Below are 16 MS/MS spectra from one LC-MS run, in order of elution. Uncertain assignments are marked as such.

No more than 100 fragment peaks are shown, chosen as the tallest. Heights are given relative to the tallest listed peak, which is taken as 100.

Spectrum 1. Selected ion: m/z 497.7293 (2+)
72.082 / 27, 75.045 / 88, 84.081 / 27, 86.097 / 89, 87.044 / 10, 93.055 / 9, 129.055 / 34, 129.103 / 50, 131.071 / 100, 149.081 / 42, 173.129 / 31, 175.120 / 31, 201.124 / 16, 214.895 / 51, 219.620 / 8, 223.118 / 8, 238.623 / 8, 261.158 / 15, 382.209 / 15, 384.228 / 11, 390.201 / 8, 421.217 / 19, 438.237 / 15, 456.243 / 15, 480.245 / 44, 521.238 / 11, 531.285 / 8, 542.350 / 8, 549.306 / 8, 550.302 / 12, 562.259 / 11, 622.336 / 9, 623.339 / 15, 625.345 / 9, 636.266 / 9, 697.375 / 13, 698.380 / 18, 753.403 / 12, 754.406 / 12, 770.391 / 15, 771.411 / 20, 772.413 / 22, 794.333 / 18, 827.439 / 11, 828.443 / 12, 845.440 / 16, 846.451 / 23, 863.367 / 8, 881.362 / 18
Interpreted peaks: 84.081 = K-NH3 immonium, 86.097 = L/I immonium, 129.103 = y1-H2O+, 173.129 = a2+, 201.124 = b2+, 261.158 = y2+, 390.201 = y3+, 521.238 = y4+, 636.266 = y5+, 794.333 = y7+, 863.367 = y8-H2O+, 881.362 = y8+
What it could be: {"LSSADMENK": "uncertain, 50%", "ISGTDMENK": "uncertain, 40%"}
More than one sequence is compatible with the scan.

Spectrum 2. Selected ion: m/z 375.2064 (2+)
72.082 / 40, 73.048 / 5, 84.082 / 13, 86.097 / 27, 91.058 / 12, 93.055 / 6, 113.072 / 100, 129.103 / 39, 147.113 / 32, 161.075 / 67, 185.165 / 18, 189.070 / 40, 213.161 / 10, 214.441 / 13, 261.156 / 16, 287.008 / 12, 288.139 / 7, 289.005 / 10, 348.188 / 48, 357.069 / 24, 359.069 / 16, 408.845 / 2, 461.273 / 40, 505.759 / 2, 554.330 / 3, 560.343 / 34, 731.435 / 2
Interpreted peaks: 72.082 = V immonium, 84.082 = K-NH3 immonium, 86.097 = L/I immonium, 129.103 = y1-H2O+, 147.113 = y1+, 161.075 = a2+, 185.165 = internal VI-CO, 189.070 = b2+, 213.161 = internal VI, 261.156 = y2+, 288.139 = b3+, 348.188 = y3+, 461.273 = y4+, 560.343 = y5+
What it could be: {"GMVISNK isolated at M+1": "secure, 99%"}

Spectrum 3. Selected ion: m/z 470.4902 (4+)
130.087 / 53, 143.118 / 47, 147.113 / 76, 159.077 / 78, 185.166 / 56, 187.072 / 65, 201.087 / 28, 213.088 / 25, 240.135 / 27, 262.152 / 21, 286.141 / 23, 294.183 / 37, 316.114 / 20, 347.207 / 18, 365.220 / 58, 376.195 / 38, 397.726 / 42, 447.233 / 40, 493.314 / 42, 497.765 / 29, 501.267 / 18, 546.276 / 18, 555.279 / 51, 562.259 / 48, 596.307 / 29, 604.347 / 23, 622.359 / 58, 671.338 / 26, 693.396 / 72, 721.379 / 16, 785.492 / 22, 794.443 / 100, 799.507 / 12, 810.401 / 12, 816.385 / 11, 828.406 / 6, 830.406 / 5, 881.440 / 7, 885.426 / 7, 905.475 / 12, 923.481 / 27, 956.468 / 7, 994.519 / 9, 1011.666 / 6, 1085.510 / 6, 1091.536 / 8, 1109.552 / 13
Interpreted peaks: 130.087 = y1-NH3+, 147.113 = y1+, 159.077 = a2+, 187.072 = b2+, 201.087 = internal AE, 213.088 = internal ET[Dehydrated], 286.141 = internal T[Dehydrated]TT, 294.183 = y2+, 316.114 = internal DAE, 347.207 = y3-H2O+, 365.220 = y3+, 397.726 = y7++, 493.314 = y4+, 497.765 = y9++, 546.276 = y10-H2O++, 555.279 = y10++, 596.307 = y11-NH3++, 604.347 = y5-H2O+, 622.359 = y5+, 671.338 = b7+, 693.396 = y6+, 794.443 = y7+, 885.426 = b9+, 905.475 = y8-H2O+, 923.481 = y8+, 956.468 = b10+, 994.519 = y9+, 1085.510 = b11+, 1091.536 = y10-H2O+, 1109.552 = y10+
What it could be: {"GET[Dehydrated]TTKAVDAETAEKAFK": "outside chance, 25%", "GETTT[Dehydrated]KAVDAETAEKAFK": "outside chance, 25%", "GETT[Dehydrated]TKAVDAETAEKAFK": "outside chance, 25%", "something unlisted": "outside chance, 25%"}
These differ only in where the modification sits.

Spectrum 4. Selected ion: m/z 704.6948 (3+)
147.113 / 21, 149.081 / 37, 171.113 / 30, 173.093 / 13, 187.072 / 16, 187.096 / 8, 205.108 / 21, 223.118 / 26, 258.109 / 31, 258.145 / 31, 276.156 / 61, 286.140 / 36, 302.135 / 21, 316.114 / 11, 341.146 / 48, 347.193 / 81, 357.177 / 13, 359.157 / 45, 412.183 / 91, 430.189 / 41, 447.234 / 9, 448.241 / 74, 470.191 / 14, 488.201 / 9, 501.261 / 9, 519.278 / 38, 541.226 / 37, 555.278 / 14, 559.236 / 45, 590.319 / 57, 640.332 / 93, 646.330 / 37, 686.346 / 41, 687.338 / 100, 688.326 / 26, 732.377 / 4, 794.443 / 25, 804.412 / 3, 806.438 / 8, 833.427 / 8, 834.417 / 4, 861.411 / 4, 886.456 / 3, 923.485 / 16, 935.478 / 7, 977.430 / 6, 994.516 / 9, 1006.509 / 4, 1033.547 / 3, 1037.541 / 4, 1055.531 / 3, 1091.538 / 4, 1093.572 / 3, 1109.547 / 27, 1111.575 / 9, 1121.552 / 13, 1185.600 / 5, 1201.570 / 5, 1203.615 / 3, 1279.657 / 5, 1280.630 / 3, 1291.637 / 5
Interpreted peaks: nothing assigned
What it could be: none found

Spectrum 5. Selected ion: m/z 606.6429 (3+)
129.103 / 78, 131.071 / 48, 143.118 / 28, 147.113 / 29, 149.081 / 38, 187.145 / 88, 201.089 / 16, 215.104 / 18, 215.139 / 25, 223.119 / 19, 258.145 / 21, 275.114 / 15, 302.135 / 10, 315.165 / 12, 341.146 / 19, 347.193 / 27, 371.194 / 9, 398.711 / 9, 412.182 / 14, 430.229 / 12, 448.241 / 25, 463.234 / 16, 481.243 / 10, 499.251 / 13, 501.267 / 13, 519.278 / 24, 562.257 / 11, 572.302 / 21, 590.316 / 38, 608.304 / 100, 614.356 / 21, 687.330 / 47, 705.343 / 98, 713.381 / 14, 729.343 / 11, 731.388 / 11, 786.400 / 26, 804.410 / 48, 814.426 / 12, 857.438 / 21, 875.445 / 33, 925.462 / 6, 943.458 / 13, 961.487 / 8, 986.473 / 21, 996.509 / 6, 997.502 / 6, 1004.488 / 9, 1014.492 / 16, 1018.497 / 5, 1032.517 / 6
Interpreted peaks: 129.103 = y1-H2O+, 147.113 = y1+, 187.145 = a2+, 201.089 = internal EA, 215.104 = internal VD, 215.139 = b2+, 258.145 = y2-H2O+, 302.135 = internal TAE, 315.165 = internal KGE, 347.193 = y3+, 398.711 = b8-H2O++, 430.229 = y4-H2O+, 448.241 = y4+, 463.234 = b9-H2O++, 499.251 = b10-NH3++, 501.267 = y5-H2O+, 519.278 = y5+, 572.302 = y6-H2O+, 590.316 = y6+, 687.330 = y7-H2O+, 705.343 = y7+, 713.381 = b7-H2O+, 729.343 = y15-H2O++, 731.388 = b7+, 786.400 = y8-H2O+, 804.410 = y8+, 814.426 = b8+, 857.438 = y9-H2O+, 875.445 = y9+, 925.462 = b9-H2O+, 986.473 = y10-H2O+, 996.509 = b10-H2O+, 1004.488 = y10+
What it could be: {"TLKGETTT[Dehydrated]EAVDAATAEK": "outside chance, 30%", "TLKGETTTEAVD[Dehydrated]AATAEK": "outside chance, 20%", "TLKGE[Dehydrated]TTTEAVDAATAEK": "outside chance, 10%", "TLKGETTTE[Dehydrated]AVDAATAEK": "outside chance, 10%", "something unlisted": "outside chance, 30%"}
These differ only in where the modification sits.

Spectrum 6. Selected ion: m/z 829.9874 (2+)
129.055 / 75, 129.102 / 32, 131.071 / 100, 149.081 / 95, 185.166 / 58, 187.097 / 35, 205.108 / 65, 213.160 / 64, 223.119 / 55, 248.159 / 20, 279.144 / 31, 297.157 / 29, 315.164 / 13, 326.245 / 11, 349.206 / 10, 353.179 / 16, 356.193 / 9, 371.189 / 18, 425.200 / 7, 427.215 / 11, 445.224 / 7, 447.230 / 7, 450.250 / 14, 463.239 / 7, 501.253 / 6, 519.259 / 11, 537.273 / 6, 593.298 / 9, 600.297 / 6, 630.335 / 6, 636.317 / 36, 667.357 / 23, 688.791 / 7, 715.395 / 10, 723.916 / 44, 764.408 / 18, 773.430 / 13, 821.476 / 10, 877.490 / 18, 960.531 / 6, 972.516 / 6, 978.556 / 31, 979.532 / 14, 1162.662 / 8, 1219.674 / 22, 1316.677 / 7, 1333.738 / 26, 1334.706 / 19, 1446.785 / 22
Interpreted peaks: 129.102 = y1-H2O+, 185.166 = a2+, 213.160 = b2+, 248.159 = y2+, 297.157 = internal KGE-H2O, 315.164 = internal KGE, 326.245 = b3+, 349.206 = y3+, 356.193 = internal NGK[Propionyl], 450.250 = y4+, 636.317 = y6+, 667.357 = y12++, 715.395 = y13-NH3++, 723.916 = y13++, 764.408 = y7+, 821.476 = parent-NH3++, 877.490 = y8+, 960.531 = y9-H2O+, 978.556 = y9+, 1162.662 = y10+, 1219.674 = y11+, 1333.738 = y12+
What it could be: {"LVINGK[Propionyl]TLKGETTTK": "probable, 90%"}

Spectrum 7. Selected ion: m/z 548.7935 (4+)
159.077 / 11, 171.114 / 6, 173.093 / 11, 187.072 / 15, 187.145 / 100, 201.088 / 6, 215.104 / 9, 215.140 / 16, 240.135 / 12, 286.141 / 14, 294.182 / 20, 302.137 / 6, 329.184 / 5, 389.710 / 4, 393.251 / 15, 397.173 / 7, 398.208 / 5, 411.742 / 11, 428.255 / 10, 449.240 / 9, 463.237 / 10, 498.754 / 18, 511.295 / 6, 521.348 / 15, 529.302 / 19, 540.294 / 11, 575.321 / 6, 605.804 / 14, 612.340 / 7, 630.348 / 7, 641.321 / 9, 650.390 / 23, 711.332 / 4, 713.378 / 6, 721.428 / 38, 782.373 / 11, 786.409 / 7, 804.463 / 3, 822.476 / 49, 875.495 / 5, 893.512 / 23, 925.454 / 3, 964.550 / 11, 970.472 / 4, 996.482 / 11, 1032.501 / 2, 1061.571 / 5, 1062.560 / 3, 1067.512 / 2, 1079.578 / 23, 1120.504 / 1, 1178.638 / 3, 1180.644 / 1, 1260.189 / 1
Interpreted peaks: 159.077 = internal GE-CO, 171.114 = internal AV, 173.093 = internal AT, 187.072 = internal GE, 187.145 = a2+, 201.088 = internal EA, 215.104 = internal VD, 215.140 = b2+, 286.141 = internal TT[Dehydrated]T, 294.182 = y2+, 302.137 = internal TEA, 329.184 = internal AEK, 393.251 = y3+, 411.742 = y7++, 428.255 = internal LKGE, 463.237 = b9-H2O++, 498.754 = b10-H2O++, 511.295 = b5-H2O+, 521.348 = y4+, 529.302 = b5+, 540.294 = y10++, 605.804 = b12-H2O++, 612.340 = b6-H2O+, 630.348 = b6+, 641.321 = b13-H2O++, 650.390 = y5+, 721.428 = y6+, 804.463 = y7-H2O+, 822.476 = y7+, 875.495 = y8-H2O+, 893.512 = y8+, 964.550 = y9+, 1061.571 = y10-H2O+, 1062.560 = y10-NH3+, 1079.578 = y10+, 1178.638 = y11+
What it could be: {"TLKGETT[Dehydrated]TEAVDAATAEKVFK": "outside chance, 30%", "TLKGETTTE[Dehydrated]AVDAATAEKVFK": "outside chance, 30%", "TLKGETTT[Dehydrated]EAVDAATAEKVFK": "outside chance, 25%", "something unlisted": "outside chance, 15%"}
These differ only in where the modification sits.

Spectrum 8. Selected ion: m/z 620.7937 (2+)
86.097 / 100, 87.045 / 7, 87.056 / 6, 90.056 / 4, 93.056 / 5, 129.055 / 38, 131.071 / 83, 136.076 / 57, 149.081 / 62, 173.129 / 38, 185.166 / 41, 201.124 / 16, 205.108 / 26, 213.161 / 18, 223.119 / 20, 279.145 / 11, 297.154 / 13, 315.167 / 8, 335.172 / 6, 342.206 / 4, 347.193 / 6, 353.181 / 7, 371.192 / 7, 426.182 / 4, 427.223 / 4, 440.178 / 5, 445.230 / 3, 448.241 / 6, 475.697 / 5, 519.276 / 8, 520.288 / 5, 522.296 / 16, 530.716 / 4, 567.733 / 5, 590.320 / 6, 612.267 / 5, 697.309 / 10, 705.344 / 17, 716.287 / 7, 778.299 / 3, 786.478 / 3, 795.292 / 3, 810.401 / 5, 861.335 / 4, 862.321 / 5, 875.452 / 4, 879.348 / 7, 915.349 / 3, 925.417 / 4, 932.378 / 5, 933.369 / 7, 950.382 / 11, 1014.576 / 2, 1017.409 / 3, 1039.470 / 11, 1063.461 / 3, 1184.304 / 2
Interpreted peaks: nothing assigned
What it could be: no peptide assigned

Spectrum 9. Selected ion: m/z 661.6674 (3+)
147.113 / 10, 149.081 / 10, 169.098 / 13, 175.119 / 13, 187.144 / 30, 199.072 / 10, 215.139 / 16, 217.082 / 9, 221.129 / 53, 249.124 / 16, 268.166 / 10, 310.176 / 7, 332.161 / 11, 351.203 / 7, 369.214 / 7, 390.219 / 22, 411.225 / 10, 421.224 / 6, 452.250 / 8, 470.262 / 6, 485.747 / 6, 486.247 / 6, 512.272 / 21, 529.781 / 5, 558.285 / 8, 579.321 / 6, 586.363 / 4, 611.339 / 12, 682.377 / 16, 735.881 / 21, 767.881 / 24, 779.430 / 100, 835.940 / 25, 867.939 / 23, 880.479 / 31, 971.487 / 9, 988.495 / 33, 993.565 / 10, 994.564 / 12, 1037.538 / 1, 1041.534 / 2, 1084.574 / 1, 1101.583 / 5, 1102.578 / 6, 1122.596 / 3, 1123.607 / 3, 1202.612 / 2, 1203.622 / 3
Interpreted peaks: 147.113 = y1+, 310.176 = y2+, 411.225 = y3+, 512.272 = y4+, 611.339 = y5+, 994.564 = y8+
What it could be: {"MFM[Oxidation]FSTNILNRVTTYK isolated at M+1": "uncertain, 45%", "M[Oxidation]FMFSTNILNRVTTYK isolated at M+1": "outside chance, 30%", "something unlisted": "outside chance, 25%"}
These differ only in where the modification sits.

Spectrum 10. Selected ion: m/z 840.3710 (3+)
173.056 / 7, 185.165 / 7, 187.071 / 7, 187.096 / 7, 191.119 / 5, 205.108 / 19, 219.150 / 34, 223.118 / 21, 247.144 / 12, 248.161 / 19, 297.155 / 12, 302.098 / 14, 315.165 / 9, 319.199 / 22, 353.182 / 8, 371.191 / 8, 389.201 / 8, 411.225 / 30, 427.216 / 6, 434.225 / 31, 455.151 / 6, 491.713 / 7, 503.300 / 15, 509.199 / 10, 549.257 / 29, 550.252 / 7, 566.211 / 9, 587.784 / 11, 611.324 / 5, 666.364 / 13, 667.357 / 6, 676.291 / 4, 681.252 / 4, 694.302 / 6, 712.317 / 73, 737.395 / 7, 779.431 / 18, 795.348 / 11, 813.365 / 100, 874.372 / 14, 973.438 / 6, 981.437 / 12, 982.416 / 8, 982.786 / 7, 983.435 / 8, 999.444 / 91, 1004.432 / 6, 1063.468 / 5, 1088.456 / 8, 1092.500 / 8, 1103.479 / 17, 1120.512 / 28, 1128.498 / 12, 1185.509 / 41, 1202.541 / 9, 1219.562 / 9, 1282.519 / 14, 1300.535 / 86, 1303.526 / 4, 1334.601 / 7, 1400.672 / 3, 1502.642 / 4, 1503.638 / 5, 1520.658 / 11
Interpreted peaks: 173.056 = internal DG, 187.071 = internal GE, 219.150 = a2+, 247.144 = b2+, 248.161 = y2+, 302.098 = internal DGE, 319.199 = y3+, 434.225 = y4+, 491.713 = y8-NH3++, 503.300 = b4+, 549.257 = y5+, 666.364 = b5+, 694.302 = y6-H2O+, 712.317 = y6+, 737.395 = b6+, 795.348 = y7-H2O+, 813.365 = y7+, 981.437 = y8-H2O+, 982.416 = y8-NH3+, 999.444 = y8+, 1103.479 = b10-NH3+, 1120.512 = b10+, 1128.498 = y9+, 1185.509 = y10+, 1202.541 = b11-NH3+, 1219.562 = b11+, 1282.519 = y11-H2O+, 1300.535 = y11+, 1334.601 = b12+, 1502.642 = b14-H2O+, 1503.638 = b14-NH3+, 1520.658 = b14+
What it could be: {"VFKQYAN[Ammonia-loss]DNGVDGEWTYDDATK": "outside chance, 35%", "VFKQYANDN[Ammonia-loss]GVDGEWTYDDATK": "outside chance, 35%", "something unlisted": "outside chance, 30%"}
These differ only in where the modification sits.

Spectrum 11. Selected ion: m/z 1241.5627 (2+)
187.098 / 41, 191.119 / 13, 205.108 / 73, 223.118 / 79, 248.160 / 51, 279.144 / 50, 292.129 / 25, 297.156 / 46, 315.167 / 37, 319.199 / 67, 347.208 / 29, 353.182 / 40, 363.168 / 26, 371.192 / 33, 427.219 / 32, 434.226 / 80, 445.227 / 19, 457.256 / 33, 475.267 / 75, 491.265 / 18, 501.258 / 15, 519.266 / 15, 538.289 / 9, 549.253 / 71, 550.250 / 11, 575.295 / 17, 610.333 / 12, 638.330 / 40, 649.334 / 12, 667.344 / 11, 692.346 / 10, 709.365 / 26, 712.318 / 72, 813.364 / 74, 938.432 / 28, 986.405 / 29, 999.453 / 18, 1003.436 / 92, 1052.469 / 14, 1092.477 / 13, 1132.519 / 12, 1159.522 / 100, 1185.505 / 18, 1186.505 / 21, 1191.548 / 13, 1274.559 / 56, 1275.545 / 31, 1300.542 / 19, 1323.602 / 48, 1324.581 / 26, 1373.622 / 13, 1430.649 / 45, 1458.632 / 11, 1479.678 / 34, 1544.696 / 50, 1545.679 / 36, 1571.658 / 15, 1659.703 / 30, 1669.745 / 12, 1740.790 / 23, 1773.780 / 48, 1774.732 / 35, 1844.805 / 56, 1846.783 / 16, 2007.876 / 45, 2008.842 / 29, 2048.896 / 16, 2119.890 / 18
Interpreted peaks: 191.119 = a2+, 248.160 = y2+, 292.129 = internal QY, 319.199 = y3+, 347.208 = b3+, 363.168 = internal QYA, 371.192 = internal VDGV, 434.226 = y4+, 457.256 = b4-H2O+, 475.267 = b4+, 491.265 = internal KQYA, 549.253 = y5+, 610.333 = a5+, 638.330 = b5+, 692.346 = b6-NH3+, 709.365 = b6+, 712.318 = y6+, 813.364 = y7+, 938.432 = b8+, 986.405 = y8-NH3+, 1003.436 = y8+, 1052.469 = b9+, 1092.477 = b10-NH3+, 1132.519 = y20++, 1159.522 = y10+, 1191.548 = b11-NH3+, 1274.559 = y11+, 1323.602 = b12+, 1373.622 = y12+, 1430.649 = y13+, 1479.678 = b14+, 1544.696 = y14+, 1659.703 = y15+, 1669.745 = b15+, 1773.780 = y16+, 1844.805 = y17+, 2007.876 = y18+, 2048.896 = b18+
What it could be: {"AFKQYANDNGVDGVW[Trp->Kynurenin]TYDDATK": "probable, 90%"}

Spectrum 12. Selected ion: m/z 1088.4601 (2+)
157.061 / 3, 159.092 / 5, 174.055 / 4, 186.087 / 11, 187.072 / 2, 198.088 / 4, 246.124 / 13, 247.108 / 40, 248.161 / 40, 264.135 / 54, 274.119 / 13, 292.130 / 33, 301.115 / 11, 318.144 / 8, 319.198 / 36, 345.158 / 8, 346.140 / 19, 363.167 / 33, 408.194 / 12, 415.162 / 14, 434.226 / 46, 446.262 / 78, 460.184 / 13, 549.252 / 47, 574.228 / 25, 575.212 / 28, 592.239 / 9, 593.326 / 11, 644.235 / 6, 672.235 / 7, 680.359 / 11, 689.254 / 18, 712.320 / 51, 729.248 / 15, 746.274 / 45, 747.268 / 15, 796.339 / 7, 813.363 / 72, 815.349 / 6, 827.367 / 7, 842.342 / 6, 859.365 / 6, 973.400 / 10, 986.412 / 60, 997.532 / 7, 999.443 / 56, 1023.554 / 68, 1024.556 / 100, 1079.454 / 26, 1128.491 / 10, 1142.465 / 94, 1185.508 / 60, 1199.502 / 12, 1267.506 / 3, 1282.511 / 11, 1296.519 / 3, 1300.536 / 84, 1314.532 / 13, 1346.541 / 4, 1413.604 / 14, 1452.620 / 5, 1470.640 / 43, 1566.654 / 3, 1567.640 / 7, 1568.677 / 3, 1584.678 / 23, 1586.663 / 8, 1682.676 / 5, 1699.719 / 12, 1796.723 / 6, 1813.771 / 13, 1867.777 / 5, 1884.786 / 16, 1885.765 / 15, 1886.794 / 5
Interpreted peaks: nothing assigned
What it could be: no reliable match

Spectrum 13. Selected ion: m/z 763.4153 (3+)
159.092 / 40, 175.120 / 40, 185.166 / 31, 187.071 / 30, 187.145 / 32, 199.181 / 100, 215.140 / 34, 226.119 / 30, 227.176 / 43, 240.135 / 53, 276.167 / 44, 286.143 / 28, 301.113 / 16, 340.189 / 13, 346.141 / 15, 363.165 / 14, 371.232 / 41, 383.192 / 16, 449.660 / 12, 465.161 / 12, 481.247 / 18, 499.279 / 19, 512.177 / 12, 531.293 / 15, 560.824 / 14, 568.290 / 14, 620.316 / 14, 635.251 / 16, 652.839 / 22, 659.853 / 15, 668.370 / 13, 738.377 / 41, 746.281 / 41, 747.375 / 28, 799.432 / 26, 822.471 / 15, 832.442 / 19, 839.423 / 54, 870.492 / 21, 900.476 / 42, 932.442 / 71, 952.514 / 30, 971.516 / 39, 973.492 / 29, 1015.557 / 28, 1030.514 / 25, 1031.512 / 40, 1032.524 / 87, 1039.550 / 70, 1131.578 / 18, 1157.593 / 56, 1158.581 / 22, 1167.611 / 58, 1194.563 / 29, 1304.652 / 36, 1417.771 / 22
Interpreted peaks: 175.120 = y1+, 199.181 = a2+, 227.176 = b2+, 340.189 = internal PEI, 531.293 = y4+, 652.839 = y11-H2O++, 747.375 = y6+, 932.442 = y8+, 973.492 = y17++, 1030.514 = y18++, 1031.512 = y9+, 1032.524 = y9+ M+1, 1194.563 = y10+, 1304.652 = y11-H2O+
What it could be: {"IINGPEILNKYVGQSEENIR isolated at M+2": "probable, 85%", "something unlisted": "outside chance, 15%"}

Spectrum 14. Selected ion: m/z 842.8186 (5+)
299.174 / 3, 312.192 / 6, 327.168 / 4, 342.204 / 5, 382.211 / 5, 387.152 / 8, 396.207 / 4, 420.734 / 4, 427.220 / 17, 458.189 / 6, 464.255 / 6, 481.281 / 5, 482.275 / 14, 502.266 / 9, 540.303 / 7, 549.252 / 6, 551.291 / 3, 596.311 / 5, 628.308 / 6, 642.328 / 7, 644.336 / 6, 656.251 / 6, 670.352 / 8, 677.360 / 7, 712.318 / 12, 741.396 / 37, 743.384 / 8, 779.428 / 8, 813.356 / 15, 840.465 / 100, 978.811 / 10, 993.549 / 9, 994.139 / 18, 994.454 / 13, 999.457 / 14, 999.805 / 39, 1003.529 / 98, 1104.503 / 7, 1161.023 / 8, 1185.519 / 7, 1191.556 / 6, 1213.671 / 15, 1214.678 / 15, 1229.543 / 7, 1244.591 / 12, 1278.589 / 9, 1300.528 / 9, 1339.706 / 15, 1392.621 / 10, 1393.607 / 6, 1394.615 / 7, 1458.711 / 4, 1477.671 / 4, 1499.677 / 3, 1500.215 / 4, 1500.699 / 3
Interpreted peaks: nothing assigned
What it could be: not identified

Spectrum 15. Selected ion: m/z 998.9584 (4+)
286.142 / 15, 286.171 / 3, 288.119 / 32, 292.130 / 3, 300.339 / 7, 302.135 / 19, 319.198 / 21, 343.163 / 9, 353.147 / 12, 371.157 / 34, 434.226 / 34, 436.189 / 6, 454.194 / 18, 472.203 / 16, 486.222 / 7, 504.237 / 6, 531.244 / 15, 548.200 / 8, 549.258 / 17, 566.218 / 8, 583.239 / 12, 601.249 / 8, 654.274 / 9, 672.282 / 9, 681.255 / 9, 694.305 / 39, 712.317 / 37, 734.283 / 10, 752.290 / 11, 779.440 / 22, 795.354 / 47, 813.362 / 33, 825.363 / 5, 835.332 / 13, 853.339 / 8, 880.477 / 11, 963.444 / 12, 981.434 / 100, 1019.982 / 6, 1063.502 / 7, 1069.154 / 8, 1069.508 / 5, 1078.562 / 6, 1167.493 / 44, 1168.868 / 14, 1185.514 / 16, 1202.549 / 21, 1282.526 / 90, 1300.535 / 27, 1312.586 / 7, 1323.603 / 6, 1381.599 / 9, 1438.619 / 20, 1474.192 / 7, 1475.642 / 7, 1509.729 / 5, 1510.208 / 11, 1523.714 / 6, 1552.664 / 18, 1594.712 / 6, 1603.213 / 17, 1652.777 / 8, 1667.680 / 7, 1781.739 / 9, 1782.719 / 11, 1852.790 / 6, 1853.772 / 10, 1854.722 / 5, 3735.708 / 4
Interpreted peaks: nothing assigned
What it could be: no confident match

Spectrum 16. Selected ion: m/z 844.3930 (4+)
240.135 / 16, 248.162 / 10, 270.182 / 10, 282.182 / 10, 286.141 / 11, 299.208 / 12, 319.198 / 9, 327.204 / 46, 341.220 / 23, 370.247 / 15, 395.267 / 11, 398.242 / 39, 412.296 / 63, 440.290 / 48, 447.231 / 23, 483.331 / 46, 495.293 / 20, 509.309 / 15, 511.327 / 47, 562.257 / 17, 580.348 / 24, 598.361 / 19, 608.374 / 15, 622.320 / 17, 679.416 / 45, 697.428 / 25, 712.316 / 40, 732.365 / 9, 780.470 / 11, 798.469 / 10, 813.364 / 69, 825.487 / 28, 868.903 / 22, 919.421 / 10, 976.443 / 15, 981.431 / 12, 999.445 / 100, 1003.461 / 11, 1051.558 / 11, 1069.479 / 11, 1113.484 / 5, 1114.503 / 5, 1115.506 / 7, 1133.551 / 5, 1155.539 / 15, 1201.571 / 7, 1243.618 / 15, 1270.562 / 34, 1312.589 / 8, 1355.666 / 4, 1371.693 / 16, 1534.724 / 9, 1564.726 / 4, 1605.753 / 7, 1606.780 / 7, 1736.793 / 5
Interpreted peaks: 248.162 = y2+, 286.141 = b3+, 319.198 = y3+, 622.320 = b12++, 712.316 = y6+, 813.364 = y7+, 981.431 = y8-H2O+, 999.445 = y8+, 1003.461 = b19++, 1155.539 = y10+, 1270.562 = y11+, 1371.693 = b13+
What it could be: {"AVDAE[Dehydrated]TAEKAFKQYANDNGVDGVWTYDDATK": "outside chance, 10%", "AVDAETAE[Dehydrated]KAFKQYANDNGVDGVWTYDDATK": "outside chance, 10%", "AVDAET[Dehydrated]AEKAFKQYANDNGVDGVWTYDDATK": "outside chance, 5%", "AVDAETAEKAFKQYAND[Dehydrated]NGVDGVWTYDDATK": "outside chance, 5%", "something unlisted": "favoured, 70%"}
These differ only in where the modification sits.

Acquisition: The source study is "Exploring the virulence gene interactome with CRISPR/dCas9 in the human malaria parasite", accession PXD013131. Material from Plasmodium falciparum 3D7 was analysed. The proteins underwent trypsin digestion. Acquisition details: instrument Q Exactive HF-X, fragmentation HCD.